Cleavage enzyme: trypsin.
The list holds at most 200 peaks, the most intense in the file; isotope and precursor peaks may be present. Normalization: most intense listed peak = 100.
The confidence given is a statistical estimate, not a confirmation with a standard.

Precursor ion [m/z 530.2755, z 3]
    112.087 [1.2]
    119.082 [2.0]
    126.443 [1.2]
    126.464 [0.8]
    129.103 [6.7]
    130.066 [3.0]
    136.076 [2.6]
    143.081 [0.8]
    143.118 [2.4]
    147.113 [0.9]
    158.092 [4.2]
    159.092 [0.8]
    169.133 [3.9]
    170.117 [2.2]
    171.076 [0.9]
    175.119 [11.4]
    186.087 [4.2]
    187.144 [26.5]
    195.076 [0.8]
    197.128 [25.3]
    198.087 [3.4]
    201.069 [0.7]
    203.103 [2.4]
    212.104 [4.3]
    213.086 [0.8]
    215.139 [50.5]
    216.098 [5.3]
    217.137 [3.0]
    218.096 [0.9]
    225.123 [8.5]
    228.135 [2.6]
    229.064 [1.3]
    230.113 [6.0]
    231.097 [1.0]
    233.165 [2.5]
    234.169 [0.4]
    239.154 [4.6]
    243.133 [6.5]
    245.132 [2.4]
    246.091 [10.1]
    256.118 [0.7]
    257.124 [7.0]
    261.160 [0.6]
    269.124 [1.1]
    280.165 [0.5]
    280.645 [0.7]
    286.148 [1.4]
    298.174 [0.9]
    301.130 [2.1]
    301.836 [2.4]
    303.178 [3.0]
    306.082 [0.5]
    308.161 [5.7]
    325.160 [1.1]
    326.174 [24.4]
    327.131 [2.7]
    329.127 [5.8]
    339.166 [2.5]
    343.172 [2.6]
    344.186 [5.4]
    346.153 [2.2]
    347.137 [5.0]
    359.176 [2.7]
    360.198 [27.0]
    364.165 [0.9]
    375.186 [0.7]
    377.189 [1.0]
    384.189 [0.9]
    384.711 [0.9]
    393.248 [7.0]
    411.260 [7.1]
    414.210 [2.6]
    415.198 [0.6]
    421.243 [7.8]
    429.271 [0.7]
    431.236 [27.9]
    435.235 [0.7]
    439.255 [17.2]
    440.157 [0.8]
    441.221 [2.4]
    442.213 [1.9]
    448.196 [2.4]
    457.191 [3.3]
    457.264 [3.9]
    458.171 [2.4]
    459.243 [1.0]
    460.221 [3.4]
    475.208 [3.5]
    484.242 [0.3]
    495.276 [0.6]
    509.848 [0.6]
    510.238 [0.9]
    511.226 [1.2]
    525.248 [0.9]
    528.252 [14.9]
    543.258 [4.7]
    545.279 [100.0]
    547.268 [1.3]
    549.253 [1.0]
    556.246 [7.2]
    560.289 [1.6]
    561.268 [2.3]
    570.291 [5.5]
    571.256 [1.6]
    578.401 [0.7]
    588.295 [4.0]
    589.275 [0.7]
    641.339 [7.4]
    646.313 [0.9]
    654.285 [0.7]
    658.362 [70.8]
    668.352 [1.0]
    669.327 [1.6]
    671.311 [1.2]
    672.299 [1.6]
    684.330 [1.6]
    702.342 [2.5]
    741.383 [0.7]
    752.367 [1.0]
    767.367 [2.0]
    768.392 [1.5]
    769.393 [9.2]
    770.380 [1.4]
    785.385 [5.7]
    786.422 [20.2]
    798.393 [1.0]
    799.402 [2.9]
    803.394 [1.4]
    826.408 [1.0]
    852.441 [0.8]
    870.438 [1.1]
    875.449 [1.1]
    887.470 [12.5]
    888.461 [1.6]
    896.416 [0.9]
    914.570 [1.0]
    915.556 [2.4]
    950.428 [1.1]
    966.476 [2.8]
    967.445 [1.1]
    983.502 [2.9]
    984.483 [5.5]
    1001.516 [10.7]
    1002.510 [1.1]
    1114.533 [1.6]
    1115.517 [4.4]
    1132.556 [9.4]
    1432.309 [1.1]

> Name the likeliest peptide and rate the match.
- EITIMNTQINAGQR [99%]

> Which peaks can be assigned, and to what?
175.119 = y1, 303.178 = y2, 360.198 = y3, 431.236 = y4, 545.279 = y5, 658.362 = y6, 786.422 = y7, 887.470 = y8, 1001.516 = y9, 1132.556 = y10, 243.133 = b2, 344.186 = b3, 457.264 = b4, 702.342 = b6, 803.394 = b7, 158.092 = y1-NH3, 286.148 = y2-NH3, 343.172 = y3-NH3, 414.210 = y4-NH3, 528.252 = y5-NH3, 641.339 = y6-NH3, 769.393 = y7-NH3, 870.438 = y8-NH3, 435.235 = y8-H2O^2, 983.502 = y9-H2O, 984.483 = y9-NH3, 1114.533 = y10-H2O, 1115.517 = y10-NH3, 225.123 = b2-H2O, 326.174 = b3-H2O, 439.255 = b4-H2O, 570.291 = b5-H2O, 684.330 = b6-H2O, 785.385 = b7-H2O, 215.139 = a2, 429.271 = a4, 186.087 = NA internal, 198.087 = NT-H2O internal, 212.104 = TQ-H2O internal, 216.098 = NT internal, 217.137 = IM-CO internal, 218.096 = MN-CO internal, 228.135 = IN internal, 230.113 = TQ internal, 245.132 = IM internal, 246.091 = MN internal, 257.124 = AGQ internal, 329.127 = MNT-H2O internal, 347.137 = MNT internal, 359.176 = IMN internal, 460.221 = TIMN internal, 112.087 = imm(R-NH3)

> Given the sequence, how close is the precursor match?
Calculated m/z: 530.2752; error: +0.5 ppm.